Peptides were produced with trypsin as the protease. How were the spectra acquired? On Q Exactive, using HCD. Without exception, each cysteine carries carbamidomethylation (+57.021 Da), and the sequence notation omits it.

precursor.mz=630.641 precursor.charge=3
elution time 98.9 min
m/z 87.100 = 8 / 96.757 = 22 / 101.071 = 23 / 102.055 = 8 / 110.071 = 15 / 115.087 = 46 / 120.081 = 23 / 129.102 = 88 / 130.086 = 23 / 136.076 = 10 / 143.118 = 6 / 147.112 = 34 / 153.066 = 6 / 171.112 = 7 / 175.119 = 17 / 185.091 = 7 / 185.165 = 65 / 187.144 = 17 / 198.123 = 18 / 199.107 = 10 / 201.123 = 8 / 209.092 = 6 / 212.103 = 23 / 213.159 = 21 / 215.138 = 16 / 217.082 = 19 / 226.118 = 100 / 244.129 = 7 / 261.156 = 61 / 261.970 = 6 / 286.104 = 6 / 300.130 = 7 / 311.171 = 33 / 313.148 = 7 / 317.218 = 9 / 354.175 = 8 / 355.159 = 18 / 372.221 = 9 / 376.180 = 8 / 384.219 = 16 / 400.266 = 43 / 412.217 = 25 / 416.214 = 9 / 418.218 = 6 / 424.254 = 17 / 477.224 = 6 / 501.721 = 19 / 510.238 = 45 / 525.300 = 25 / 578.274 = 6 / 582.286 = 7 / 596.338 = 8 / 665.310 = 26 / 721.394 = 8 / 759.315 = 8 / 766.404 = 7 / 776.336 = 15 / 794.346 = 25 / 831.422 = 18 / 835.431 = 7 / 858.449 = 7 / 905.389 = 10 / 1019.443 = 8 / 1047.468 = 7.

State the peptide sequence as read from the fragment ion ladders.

The neutral mass is 1888.901 Da for the 3+ precursor at m/z 630.641.

y ladder, starting at 19.018 for water plus a proton, read from the C-terminus:
y1 147.112: +128.094 = K
y2 261.156: +114.044 = N
y3 376.180: +115.024 = D
y4 477.224: +101.044 = T
y5 578.274: +101.050 = T
y6 665.310: +87.036 = S
y7 794.346: +129.036 = E
Spacing between the final y ion and MH+: 1095.56 = a gap, not read here

We read the b series from the N-terminus, starting from a proton (1.007):
b2 199.107: +198.100 = possibly P + T
b3 313.148: +114.041 = N
b4 412.217: +99.069 = V
b5 525.300: +113.083 = L/I
b6 596.338: +71.038 = A

b 596.338 plus y 794.346 differs from the neutral mass plus two protons by 500.23 = a gap, not read here

These singly charged ions give only part of the sequence: [198.100]NVLA[500.23]ESTTDNK. I and L are not distinguished.

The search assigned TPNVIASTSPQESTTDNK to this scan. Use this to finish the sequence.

- TP: calculated 198.100, observed 198.100
- STSPQ: calculated 500.223, observed 500.23
Its calculated mass is 1888.901 Da, and the precursor gives 1888.901.

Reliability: high
Assigned peaks:
* 147.112 = y(1)+
* 261.156 = y(2)+
* 376.180 = y(3)+
* 477.224 = y(4)+
* 578.274 = y(5)+
* 665.310 = y(6)+
* 794.346 = y(7)+
* 510.238 = y(9)++
* 199.107 = b(2)+
* 313.148 = b(3)+
* 412.217 = b(4)+
* 525.300 = b(5)+
* 596.338 = b(6)+
* 129.102 = y(1)-H2O+
* 130.086 = y(1)-NH3+
* 244.129 = y(2)-NH3+
* 776.336 = y(7)-H2O+
* 905.389 = y(8)-NH3+
* 501.721 = y(9)-NH3++
* 766.404 = b(8)-H2O+
* 171.112 = a(2)+
* 311.171 = internal PNV
* 355.159 = internal PQE
* 424.254 = internal PNVI
* 101.071 = immonium Q
* 102.055 = immonium E